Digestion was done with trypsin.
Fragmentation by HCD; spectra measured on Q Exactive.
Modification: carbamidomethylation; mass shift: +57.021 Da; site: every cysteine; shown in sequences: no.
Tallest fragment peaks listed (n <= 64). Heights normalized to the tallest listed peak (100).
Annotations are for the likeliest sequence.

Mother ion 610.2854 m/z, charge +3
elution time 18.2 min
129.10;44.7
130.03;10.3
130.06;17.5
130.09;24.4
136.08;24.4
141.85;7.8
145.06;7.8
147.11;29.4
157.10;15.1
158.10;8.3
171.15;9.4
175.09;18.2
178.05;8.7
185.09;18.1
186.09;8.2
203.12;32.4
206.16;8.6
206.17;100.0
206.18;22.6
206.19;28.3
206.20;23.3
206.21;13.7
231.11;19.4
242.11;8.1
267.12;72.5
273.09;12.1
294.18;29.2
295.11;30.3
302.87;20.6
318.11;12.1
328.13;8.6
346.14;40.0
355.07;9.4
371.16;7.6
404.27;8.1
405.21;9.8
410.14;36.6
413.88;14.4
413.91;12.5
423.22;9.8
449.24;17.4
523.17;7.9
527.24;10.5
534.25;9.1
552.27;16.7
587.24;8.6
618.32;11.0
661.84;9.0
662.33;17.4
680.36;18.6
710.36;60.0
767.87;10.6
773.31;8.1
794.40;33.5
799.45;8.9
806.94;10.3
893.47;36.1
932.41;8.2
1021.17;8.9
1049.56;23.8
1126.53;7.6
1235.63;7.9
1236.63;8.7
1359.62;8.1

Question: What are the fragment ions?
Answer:
129.10: y1-H2O
130.09: y1-NH3
147.11: y1
231.11: b2-CH4SO
242.11: PSG internal
267.12: a2
294.18: y2
295.11: b2
346.14: b3-CH4SO
371.16: PSGQ(+0.98) internal
405.21: y3-H2O
410.14: b3
423.22: y3
527.24: PSGQ(+0.98)GV internal
534.25: y4-H2O
552.27: y4
587.24: b6-CH4SO
618.32: y11²⁺
661.84: y12²⁺
680.36: y5
710.36: y13²⁺
767.87: y14²⁺
773.31: b8-CH4SO
794.40: y6
893.47: y7
1049.56: y9
1235.63: y11
1236.63: y11 M+1

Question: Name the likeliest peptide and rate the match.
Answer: M(+15.99)FDPSGQ(+0.98)GVVNKEEFK, probability 0.98

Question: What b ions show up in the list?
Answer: b2 and b3.

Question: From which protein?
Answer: Myosin regulatory light chain 2, atrial isoform (Myl7, Q9QVP4), residues 113 to 128.